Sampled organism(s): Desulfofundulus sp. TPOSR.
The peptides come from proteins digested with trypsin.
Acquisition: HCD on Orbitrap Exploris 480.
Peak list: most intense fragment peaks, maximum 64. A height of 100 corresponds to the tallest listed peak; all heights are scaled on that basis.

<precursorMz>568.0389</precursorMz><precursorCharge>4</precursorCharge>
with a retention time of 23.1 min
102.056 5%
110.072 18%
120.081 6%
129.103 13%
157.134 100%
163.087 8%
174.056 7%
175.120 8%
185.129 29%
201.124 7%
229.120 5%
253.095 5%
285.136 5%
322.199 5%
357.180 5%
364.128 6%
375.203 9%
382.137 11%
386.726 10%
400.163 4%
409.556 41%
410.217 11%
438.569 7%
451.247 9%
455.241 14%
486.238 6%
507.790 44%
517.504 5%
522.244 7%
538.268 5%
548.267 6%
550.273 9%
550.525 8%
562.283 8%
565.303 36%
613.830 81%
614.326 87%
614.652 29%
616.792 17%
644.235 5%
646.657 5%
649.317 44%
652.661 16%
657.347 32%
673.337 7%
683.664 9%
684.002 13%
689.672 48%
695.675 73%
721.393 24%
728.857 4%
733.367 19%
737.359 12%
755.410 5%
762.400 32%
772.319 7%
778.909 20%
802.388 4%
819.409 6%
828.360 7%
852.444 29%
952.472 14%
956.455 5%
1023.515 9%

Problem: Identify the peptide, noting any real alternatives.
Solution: AIEDHFDKSPDLEEQLRAR
Posterior probability: 0.99

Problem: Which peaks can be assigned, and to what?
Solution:
102.056: imm(E)
110.072: imm(H)
120.081: imm(F)
157.134: a2
175.120: y1
185.129: b2
201.124: internal DL-CO
229.120: internal DL
253.095: internal DH
285.136: internal HF
364.128: internal EDH-H2O
382.137: internal EDH
386.726: y6(2+)
400.163: internal DHF
409.556: y10(3+)
438.569: y11(3+)
451.247: y7(2+)
507.790: y8(2+)
522.244: b9(2+)
565.303: y9(2+)
613.830: y10(2+)
652.661: y16(3+)
657.347: y11(2+)
695.675: y17(3+)
721.393: y12(2+)
733.367: y18(3+)
778.909: y13(2+)
828.360: b7
852.444: y14(2+)
956.455: b8

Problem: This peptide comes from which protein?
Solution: UTP--glucose-1-phosphate uridylyltransferase (SAMN02745219_02181, A0A1M6I1H1, Desulfofundulus thermosubterraneus), residues 62 to 80.